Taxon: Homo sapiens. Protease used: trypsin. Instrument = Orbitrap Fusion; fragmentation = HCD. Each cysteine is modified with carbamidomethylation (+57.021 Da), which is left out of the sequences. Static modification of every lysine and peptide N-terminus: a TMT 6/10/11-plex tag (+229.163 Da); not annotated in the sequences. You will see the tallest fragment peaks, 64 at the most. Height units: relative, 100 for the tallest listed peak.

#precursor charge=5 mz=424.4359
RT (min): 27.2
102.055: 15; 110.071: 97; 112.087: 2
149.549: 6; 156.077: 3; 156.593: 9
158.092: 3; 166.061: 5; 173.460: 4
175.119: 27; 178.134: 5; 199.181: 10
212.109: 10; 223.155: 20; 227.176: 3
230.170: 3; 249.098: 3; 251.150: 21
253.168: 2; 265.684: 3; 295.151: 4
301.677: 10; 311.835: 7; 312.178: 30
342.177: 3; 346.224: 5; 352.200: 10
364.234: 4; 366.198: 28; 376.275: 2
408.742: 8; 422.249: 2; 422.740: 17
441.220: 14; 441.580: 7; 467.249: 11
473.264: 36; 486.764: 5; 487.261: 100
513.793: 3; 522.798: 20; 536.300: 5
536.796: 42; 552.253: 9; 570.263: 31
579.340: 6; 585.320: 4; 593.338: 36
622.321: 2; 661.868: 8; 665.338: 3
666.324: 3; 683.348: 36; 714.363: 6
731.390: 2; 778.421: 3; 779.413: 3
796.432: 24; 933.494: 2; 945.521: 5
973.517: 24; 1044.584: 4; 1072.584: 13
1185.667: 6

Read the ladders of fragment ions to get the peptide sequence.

A precursor at m/z 424.4359 with charge 5+ means a neutral mass of 2117.143 Da.

From a start of water plus a proton (19.018), the y ions read from the C-terminal end:
y1 175.119: +156.101 = R
y2 312.178: +137.059 = H
y3 441.220: +129.042 = E
y4 570.263: +129.043 = E
y5 683.348: +113.085 = L/I
y6 796.432: +113.084 = L/I
y7 933.494: +137.062 = H
From the final y ion to the full peptide (MH+): 1184.66 = a gap, left open

b series, N-terminal end first, starting from the mass of a proton (1.007):
b? 731.390: +730.383 = a gap, left open
b? 973.517: +242.127 = possibly E + L/I (order not shown)
b? 1072.584: +99.067 = V
b? 1185.667: +113.083 = L/I

Reading, N- to C-terminus: [gap 730.383][gap 242.127]VLHLLEEHR (unresolved stretches are given as masses). L is written for L/I.

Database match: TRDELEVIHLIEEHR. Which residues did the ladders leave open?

[TMT6plex]-TRDE weighs 730.381, for the gap of 730.383.
LE weighs 242.127, for the gap of 242.127.
Total: 2117.143 Da calculated, 2117.143 Da from the precursor.

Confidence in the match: secure
Fragment annotation: 487.261 [b6^2+] | 110.071 [imm(H)] | 536.796 [b7^2+] | 683.348 [y5] | 593.338 [b8^2+] | 570.263 [y4] | 312.178 [y2] | 366.198 [b4^2+] | 175.119 [y1] | 796.432 [y6] | 973.517 [b6] | 251.150 [int IH] | 223.155 [int IH-CO] | 422.740 [b5^2+] | 102.055 [imm(E)] | 441.220 [y3] | 1072.584 [b7] | 467.249 [y7^2+] | 199.181 [int LI-CO] | 301.677 [b3^2+] | 212.109 [y3-H2O^2+] | 156.593 [y2^2+] | 552.253 [y4-H2O] | 661.868 [b9^2+] | 441.580 [b9^3+] | 311.835 [y7^3+] | 1185.667 [b8] | 714.363 [b4-NH3] | 945.521 [a6] | 585.320 [b3-NH3] | 364.234 [int IHL] | 295.151 [y2-NH3] | 1044.584 [a7] | 230.170 [cleaved tag] | 665.338 [y5-H2O] | 158.092 [y1-NH3] | 778.421 [y6-H2O] | 227.176 [int LI] | 342.177 [y5^2+] | 666.324 [y5-NH3] | 112.087 [imm(R-NH3)] | 933.494 [y7] | 731.390 [b4]